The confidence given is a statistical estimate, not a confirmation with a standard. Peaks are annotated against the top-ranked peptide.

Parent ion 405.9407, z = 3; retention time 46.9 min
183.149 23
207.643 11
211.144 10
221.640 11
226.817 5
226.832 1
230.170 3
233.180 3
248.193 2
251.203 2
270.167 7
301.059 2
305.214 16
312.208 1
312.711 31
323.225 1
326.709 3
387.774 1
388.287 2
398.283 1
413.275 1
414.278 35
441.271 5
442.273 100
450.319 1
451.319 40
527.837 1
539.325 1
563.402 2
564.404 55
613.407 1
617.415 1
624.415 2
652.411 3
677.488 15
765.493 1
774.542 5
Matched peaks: no assignments
Likeliest peptide: unassigned
Precursor neutral mass: 1214.800 Da

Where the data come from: Digestion: trypsin. Mass spectrometer used: Orbitrap Fusion Lumos.